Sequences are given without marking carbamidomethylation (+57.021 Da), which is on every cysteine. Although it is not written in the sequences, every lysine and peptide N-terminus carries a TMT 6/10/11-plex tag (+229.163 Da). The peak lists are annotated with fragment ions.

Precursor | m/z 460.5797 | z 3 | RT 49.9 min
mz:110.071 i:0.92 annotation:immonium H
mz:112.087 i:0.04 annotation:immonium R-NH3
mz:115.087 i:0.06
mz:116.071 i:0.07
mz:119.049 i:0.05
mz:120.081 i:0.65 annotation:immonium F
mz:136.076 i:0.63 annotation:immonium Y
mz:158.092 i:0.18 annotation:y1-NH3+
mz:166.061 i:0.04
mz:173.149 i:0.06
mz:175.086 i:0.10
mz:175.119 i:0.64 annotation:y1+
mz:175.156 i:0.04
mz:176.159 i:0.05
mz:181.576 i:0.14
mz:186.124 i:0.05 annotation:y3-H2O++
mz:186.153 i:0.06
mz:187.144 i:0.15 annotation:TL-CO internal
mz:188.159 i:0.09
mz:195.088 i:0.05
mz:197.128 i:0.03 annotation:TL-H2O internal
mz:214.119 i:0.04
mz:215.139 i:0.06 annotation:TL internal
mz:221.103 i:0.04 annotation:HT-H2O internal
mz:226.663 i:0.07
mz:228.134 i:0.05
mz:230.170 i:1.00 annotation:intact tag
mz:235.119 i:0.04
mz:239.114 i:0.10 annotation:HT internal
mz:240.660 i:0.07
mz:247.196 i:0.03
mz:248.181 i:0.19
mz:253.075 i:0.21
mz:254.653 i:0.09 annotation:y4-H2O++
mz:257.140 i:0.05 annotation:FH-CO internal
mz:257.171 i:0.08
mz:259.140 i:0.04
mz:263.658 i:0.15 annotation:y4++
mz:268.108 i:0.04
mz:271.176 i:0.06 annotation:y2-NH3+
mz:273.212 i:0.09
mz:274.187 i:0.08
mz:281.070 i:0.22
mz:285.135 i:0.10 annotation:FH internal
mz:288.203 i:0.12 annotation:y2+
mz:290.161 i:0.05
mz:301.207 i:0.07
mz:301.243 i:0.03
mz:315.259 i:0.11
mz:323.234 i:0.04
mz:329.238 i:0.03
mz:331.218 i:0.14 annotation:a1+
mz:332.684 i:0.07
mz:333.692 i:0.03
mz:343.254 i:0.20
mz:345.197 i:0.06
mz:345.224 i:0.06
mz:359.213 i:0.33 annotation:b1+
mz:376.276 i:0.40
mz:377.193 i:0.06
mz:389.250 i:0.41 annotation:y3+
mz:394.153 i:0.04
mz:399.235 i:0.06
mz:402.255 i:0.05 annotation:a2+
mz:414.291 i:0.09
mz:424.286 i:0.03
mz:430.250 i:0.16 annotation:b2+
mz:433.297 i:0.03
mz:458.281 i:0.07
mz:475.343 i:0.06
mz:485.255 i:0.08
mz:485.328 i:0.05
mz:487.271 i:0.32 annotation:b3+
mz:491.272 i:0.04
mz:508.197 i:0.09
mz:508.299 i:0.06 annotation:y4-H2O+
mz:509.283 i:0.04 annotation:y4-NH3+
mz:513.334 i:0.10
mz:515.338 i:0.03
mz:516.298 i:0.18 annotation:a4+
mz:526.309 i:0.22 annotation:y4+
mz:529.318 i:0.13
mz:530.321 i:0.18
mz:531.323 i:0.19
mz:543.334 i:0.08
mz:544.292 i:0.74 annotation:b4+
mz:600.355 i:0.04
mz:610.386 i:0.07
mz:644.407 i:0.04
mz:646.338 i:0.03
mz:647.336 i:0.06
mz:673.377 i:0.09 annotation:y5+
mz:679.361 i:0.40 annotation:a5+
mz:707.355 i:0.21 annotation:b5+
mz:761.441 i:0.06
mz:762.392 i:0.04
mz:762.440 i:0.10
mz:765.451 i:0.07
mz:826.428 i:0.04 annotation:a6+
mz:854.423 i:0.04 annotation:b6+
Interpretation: EAGGYFHTLR
Match probability: 0.99
Elemental formula: C60[13C]4H95N16[15N]O17; Monoisotopic mass: 1378.7196 Da; Intensity explained: 62%; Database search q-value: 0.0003; Source protein: Phosphatidylinositide phosphatase SAC2 (Inpp5f, Q8CDA1)

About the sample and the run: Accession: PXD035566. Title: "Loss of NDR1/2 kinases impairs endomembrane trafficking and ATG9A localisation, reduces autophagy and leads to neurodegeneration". Sample species: Mus musculus. Sample details: strain: C57BL/6J background; material: hippocampus; time: postnatal day 20; extract: total proteome (phospho-enrichment flow-through), high-pH reversed-phase fraction; tmt mix: 5 control and 5 Ndr1/2 double knockout hippocampi; fraction: high-pH fraction 4. Proteins were digested with trypsin. Peptides were fragmented with HCD and the spectra were recorded on Orbitrap Eclipse.